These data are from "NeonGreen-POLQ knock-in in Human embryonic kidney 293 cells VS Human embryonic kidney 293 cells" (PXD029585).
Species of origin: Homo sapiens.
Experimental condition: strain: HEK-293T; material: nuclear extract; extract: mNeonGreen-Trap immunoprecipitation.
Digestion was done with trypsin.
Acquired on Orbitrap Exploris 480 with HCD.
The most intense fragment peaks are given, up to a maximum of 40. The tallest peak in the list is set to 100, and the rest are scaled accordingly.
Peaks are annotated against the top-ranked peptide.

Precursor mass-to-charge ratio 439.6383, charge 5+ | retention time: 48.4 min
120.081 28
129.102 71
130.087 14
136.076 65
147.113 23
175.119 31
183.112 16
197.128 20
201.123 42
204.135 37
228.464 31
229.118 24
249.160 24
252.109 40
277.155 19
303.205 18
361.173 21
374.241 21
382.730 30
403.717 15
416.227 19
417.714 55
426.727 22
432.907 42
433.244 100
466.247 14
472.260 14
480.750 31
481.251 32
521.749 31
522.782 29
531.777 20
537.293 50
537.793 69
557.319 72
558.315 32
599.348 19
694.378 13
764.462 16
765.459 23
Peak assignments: {"y1": 175.119, "y4": 557.319, "y5": 694.378, "y7(2+)": 426.727, "b2": 252.109, "b6(2+)": 361.173, "b7(2+)": 417.714, "b9(2+)": 522.782, "y9-NH3(2+)": 531.777}
Putative peptide: HNPSERLPLAQVSAHPWVR
Confidence: 0.99
Modified residues: none
Calculated monoisotopic mass: 2193.1556 Da
Share of listed intensity explained: 24%
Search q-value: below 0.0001
Organism: Homo sapiens
Neutral mass: 2193.155 Da